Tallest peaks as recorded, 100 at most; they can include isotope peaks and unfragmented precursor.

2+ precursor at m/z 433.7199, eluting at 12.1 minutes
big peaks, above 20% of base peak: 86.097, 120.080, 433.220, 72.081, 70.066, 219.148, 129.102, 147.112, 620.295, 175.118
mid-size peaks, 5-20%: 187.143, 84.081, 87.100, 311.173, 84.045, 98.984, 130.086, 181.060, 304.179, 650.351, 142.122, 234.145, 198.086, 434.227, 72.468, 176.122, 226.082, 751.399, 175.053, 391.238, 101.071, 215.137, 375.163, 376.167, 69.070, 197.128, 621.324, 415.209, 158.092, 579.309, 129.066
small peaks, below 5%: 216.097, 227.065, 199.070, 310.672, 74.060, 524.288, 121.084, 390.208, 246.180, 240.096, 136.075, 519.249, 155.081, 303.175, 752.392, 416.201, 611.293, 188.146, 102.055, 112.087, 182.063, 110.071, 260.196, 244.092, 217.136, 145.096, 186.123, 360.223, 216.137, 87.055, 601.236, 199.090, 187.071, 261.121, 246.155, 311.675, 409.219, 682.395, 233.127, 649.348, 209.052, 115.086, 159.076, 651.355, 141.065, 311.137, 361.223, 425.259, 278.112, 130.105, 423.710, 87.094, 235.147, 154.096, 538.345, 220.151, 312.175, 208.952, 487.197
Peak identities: 175.118 y1 +R; 390.208 y3 +NT; 519.249 y4 +E; 620.295 y5 +T; 158.092 y1-NH3; 219.148 a2; 72.081 imm. V; 74.060 imm. T; 84.045 imm. E-H2O; 87.055 imm. N; 102.055 imm. E; 112.087 imm. R-NH3; 120.080 imm. F; 121.084 imm. F M+1; 220.151 a2 M+1
Sequence: FVTENTR 0.85
Molecular formula: C37H59N11O13
Monoisotopic mass: 865.4294 Da
Mass error: -4.8 ppm
Intensity explained: 23%
Cleavages seen: 4 of 6
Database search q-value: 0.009
Precursor neutral mass: 865.425 Da

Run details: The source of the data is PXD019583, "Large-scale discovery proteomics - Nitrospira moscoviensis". The sample material stems from Nitrospira moscoviensis. Conditions of this sample: run type: fraction series; strain: M-1; genome: NZ_CP011801.1; material: cells; medium: NOB mineral salts medium with nitrite; setting: membrane bioreactor, steady state; extract: soluble protein fraction, high pH reversed-phase fractionated; fraction: high pH fraction 2. Proteolysis: trypsin. Acquisition instrument: Q Exactive.